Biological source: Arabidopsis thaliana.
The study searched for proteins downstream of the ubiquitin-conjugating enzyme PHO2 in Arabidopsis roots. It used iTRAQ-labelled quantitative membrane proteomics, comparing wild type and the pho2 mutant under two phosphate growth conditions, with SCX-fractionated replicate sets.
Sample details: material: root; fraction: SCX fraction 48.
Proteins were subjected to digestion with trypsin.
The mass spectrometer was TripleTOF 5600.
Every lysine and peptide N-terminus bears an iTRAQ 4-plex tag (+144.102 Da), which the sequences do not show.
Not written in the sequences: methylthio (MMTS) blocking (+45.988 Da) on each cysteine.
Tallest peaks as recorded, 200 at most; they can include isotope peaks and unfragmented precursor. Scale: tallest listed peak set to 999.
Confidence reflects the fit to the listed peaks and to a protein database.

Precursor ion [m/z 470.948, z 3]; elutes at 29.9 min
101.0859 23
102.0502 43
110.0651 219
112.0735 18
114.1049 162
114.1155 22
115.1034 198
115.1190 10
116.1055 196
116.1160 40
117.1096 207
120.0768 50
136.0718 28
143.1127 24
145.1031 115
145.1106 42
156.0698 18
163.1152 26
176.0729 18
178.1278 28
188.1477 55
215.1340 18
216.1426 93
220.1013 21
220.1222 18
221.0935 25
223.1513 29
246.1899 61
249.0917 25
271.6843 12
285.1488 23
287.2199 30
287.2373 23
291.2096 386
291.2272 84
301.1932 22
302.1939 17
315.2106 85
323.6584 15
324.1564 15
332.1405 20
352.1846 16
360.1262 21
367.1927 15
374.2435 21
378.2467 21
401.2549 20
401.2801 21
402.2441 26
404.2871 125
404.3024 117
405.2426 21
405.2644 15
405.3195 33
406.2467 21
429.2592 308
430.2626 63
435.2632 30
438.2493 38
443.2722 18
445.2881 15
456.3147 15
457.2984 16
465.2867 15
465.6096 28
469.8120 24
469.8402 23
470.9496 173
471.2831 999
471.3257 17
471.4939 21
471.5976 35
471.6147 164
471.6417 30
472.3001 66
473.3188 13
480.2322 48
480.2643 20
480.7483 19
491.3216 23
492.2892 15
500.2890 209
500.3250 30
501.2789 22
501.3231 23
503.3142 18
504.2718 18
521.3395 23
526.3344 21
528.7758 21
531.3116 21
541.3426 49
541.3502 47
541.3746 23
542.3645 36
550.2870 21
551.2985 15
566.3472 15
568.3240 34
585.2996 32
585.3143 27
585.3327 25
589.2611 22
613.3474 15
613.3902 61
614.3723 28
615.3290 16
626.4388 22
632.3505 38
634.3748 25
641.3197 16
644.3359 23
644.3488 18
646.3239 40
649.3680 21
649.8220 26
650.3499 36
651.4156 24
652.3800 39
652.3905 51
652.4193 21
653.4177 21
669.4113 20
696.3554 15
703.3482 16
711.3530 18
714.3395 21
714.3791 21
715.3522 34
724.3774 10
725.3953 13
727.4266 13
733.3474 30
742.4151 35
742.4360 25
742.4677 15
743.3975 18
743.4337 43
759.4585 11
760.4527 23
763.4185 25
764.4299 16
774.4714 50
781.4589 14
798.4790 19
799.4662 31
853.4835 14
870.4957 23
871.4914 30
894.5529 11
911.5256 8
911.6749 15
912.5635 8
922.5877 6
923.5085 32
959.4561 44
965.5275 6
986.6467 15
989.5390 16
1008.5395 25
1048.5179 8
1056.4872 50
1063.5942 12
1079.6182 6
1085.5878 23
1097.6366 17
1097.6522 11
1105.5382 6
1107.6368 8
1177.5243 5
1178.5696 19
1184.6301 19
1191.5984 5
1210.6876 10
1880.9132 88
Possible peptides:
- AVNALEQHIK, secure, 99%
Modified residues: only the fixed ones; Elemental formula: C57[13C]6H107N17[15N]2O17; Intensity explained: 33%; Measured neutral mass: 1409.822 Da
Peak identities:
mz,ion
114.10,reporter
114.12,reporter
115.10,reporter
115.12,reporter
116.11,reporter
116.12,reporter
117.11,reporter
188.15,a1
216.14,b1
287.22,a2
291.21,y1
315.21,b2
401.25,a3
404.30,y2
429.26,b3
430.26,b3 M+1
500.29,b4
504.27,b8++
541.35,y3
613.39,b5
652.39,y4-NH3
669.41,y4
725.40,b6-NH3
742.42,b6
870.50,b7
911.53,y6
965.53,y7-NH3
989.54,b8-H2O